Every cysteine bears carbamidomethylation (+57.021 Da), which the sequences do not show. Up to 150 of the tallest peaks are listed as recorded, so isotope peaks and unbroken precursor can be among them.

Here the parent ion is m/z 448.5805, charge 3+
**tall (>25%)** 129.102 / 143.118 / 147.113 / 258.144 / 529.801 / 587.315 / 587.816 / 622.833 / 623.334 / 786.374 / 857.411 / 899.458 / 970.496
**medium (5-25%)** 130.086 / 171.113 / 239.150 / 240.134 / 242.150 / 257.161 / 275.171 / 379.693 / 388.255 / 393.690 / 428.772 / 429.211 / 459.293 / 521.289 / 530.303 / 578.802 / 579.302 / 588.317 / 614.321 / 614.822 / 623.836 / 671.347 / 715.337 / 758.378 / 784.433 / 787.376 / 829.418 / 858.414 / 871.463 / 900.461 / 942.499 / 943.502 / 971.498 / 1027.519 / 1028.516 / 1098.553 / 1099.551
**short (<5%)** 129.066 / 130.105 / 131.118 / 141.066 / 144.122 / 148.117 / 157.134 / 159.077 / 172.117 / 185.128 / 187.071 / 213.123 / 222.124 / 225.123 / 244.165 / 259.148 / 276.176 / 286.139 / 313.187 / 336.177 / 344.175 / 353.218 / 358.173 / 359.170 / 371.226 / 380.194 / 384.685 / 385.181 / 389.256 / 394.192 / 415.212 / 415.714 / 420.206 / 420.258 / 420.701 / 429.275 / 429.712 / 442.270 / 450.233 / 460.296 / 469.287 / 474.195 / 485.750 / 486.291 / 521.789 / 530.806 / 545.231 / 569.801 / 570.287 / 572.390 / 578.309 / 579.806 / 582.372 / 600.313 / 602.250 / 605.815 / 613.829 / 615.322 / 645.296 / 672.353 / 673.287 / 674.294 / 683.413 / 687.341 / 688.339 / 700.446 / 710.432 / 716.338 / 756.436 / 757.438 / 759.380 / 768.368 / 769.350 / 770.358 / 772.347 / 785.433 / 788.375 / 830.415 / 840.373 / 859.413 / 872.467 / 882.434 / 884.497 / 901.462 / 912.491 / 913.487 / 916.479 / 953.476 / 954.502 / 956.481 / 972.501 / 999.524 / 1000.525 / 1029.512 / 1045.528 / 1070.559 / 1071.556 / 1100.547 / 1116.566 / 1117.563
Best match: VADSDRQLALQK [99%]
Elemental formula: C56H98N18O20 | Theoretical neutral mass: 1342.7205 Da | Precursor mass error: -0.6 ppm | Neutral mass: 1342.720 Da
Peak identities: 147.113 = y1, 275.171 = y2, 388.255 = y3, 459.293 = y4, 428.772 = y7++, 529.801 = y9++, 587.315 = y10++, 622.833 = y11++, 171.113 = b2, 286.139 = b3, 956.481 = b9, 129.102 = y1-H2O, 130.086 = y1-NH3, 257.161 = y2-H2O, 371.226 = y3-NH3, 442.270 = y4-NH3, 683.413 = y6-NH3, 420.258 = y7-NH3++, 521.289 = y9-NH3++, 578.309 = y10-H2O++, 578.802 = y10-NH3++, 613.829 = y11-H2O++, 614.321 = y11-NH3++, 143.118 = a2, 258.144 = a3, 157.134 = internal-LA-CO, 159.077 = internal-AD-CO, 185.128 = internal-LA, 187.071 = internal-AD, 242.150 = internal-QL, 313.187 = internal-QLA, 359.170 = internal-SDR, 469.287 = internal-RQLA, 474.195 = internal-DSDR, 130.105 = y1-H2O 13C, 144.122 = a2 13C, 148.117 = y1 13C, 172.117 = b2 13C, 259.148 = a3 13C, 276.176 = y2 13C, 389.256 = y3 13C, 429.275 = y7++ 13C, 460.296 = y4 13C, 521.789 = y9-NH3++ 13C, 530.303 = y9++ 13C, 530.806 = y9++ 13C2, 579.302 = y10-NH3++ 13C, 579.806 = y10-NH3++ 13C2, 587.816 = y10++ 13C, 588.317 = y10++ 13C2, 614.822 = y11-NH3++ 13C, 615.322 = y11-NH3++ 13C2, 623.334 = y11++ 13C, 623.836 = y11++ 13C2

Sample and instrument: Experimental condition: run type: standard. Precursor fragmentation: HCD. Origin: chemical peptide synthesis.